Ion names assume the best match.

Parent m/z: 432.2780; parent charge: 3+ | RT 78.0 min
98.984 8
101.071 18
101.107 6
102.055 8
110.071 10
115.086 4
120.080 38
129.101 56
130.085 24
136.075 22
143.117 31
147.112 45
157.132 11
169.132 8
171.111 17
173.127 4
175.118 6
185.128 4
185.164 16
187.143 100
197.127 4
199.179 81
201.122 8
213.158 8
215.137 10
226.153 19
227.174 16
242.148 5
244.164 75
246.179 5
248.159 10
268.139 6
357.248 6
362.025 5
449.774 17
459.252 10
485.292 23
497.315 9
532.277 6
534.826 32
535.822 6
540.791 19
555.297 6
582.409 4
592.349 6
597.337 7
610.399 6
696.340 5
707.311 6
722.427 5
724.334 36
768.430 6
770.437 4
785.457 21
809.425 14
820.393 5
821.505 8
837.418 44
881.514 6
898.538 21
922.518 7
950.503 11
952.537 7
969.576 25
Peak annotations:
ion	m/z
y1	147.112
y2	248.159
y4	459.252
y7	785.457
y8	898.538
y8 2+	449.774
y9	969.576
y9 2+	485.292
y10 2+	534.826
b2	227.174
y1-H2O	129.101
y1-NH3	130.085
y7-NH3	768.430
y8-NH3	881.514
a2	199.179
int. AIG	242.148
imm(K)	101.107
Call: LIVAIGRIPNTK
Estimated probability: 99%
Modifications: none; Theoretical neutral mass: 1293.8133 Da; Mass error: -0.8 ppm; Intensity explained: 37%; Backbone bonds with an ion: 7 of 11; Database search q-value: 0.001; Observed mass: 1293.812 Da

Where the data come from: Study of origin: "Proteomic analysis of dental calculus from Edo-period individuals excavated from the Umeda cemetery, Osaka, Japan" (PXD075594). Palaeoproteomic analysis of dental calculus from premodern commoners buried in an urban cemetery, used to identify dietary proteins and assess the accessibility of food items. Calculus from each individual was extracted separately, and EDTA and pellet fractions were analysed by LC-MS/MS alongside bone collagen stable isotope analysis. Enzyme: trypsin. Instrument: Q Exactive Plus; fragmentation: HCD.